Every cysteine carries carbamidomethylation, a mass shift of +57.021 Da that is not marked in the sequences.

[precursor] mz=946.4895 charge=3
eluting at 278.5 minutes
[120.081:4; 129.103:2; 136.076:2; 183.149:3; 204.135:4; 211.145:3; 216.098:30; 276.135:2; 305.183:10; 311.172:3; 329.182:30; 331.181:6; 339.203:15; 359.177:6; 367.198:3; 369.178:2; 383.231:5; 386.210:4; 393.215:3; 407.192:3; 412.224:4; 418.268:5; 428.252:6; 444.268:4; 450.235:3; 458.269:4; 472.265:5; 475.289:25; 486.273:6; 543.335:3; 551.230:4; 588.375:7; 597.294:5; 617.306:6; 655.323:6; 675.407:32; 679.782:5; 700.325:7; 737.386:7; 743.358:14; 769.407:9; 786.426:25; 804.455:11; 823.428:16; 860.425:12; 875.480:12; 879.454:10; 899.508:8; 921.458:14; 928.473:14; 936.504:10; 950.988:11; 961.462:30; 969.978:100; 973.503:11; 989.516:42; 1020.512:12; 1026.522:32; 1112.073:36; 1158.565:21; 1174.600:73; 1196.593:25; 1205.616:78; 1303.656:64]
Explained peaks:
immonium F 120.08
y1-H2O 129.10
internal-LP-CO 183.15
y2 204.14
internal-LP 211.15
b2 216.10
internal-QF 276.14
y3 305.18
b3-H2O 311.17
b3 329.18
internal-PLQ 339.20
internal-GMGI 359.18
y4 418.27
b4 428.25
y5-NH3 458.27
y5 475.29
internal-PLQF 486.27
y6 588.38
b7-H2O 655.32
y7 675.41
b8 786.43
y8 804.46
y9 875.48
b9 899.51
y17++ 921.46
y18-NH3++ 961.46
y18++ 969.98
y10 989.52
y19++ 1026.52
y12 1174.60
y23-H2O++ 1196.59
y23++ 1205.62
Proposed peptide: TNLVGMGILPLQFQEGQNAESLGLTGK + a sodium ion in place of a proton (+21.982 Da) (site open) 0.90
Protein match: aconitate hydratase (BN1205_067770, B9Q836)

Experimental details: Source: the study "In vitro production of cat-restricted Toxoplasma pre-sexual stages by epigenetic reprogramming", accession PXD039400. Species listed for the study: Homo sapiens and Toxoplasma gondii RH. The sample: strain: RH AP2XII-1 mAID / AP2XI-2 mAID; material: infected human foreskin fibroblast cells; genotype: AP2XII-1 and AP2XI-2 conditional double knockdown (auxin-inducible degron); treatment: indole-3-acetic acid (AP2 depletion); time: 48 h; medium: DMEM with 10% fetal bovine serum. Proteolysis was carried out with trypsin. The peptides were measured on Q Exactive HF.